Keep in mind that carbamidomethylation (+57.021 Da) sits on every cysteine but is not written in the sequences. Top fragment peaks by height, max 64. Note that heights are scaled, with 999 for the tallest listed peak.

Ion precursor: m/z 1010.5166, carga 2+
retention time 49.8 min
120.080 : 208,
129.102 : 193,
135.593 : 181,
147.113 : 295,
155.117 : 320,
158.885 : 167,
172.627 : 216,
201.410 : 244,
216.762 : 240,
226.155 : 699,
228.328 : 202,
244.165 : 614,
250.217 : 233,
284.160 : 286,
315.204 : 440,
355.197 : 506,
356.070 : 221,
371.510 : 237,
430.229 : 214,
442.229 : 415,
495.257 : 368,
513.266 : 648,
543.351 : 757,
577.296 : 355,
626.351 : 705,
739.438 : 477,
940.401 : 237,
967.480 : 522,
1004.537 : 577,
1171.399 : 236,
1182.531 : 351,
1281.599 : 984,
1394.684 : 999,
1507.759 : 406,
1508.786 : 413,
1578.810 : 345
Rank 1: (+26.02)-AKESAIIVVEDFDFDAPK
ID confidence: 0.85
Theoretical neutral mass: 2019.0201 Da
Mass error: -0.7 ppm
Intensity explained: 64%
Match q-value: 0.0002
Source protein: Large ribosomal subunit protein uL4 (rplD, A0A0S3UJA6)
Taxon: Prevotella intermedia
Order not shown by the fragments: A1-K2, V9-D13
Annotation: 120.08 immonium F; 129.10 y_1-H2O; 147.11 y_1; 226.16 b_2; 244.17 y_2; 315.20 y_3; 355.20 b_3; 430.23 y_4; 442.23 b_4; 495.26 b_5-H2O; 513.27 b_5; 577.30 y_5; 626.35 b_6; 739.44 b_7; 1182.53 y_10; 1281.60 y_11; 1394.68 y_12; 1507.76 y_13; 1578.81 y_14

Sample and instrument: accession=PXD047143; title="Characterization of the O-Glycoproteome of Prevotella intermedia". Organism of origin: Prevotella intermedia ATCC 25611 = DSM 20706. Sample conditions: strain: ATCC 25611. Protein digestion was performed with trypsin. Instrument for these spectra: Orbitrap Fusion Lumos.